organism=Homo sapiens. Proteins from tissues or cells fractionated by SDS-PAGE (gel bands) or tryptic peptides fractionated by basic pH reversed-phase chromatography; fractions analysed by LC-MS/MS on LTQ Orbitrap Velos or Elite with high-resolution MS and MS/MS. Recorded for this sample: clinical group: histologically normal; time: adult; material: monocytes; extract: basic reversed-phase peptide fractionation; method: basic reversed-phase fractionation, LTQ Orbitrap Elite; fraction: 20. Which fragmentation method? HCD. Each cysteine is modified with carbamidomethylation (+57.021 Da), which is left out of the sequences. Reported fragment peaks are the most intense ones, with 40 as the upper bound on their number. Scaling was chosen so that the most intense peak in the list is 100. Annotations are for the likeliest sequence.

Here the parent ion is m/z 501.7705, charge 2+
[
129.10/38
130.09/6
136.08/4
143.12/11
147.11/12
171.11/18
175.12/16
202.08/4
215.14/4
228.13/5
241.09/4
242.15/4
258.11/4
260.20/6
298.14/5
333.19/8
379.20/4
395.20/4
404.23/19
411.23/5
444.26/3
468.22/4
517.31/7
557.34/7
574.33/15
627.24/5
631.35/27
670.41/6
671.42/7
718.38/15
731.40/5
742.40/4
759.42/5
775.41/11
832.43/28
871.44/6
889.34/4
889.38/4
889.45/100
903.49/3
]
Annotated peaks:
175.12	y1
333.19	y3
404.23	y4
517.31	y5
574.33	y6
631.35	y7
718.38	y8
775.41	y9
832.43	y10
889.45	y11
171.11	b2
228.13	b3
379.20	y9-H2O++
871.44	y11-H2O
468.22	b7-H2O
143.12	a2
202.08	internal GGS
242.15	internal GLA
Call: IGGGSGGLASAR (prob. 99%)
Modifications: none; Elemental formula: C40H71N15O15; Monoisotopic mass: 1001.5254 Da; Precursor error: +1.0 ppm; Matched intensity: 67%; Precursor neutral mass: 1001.526 Da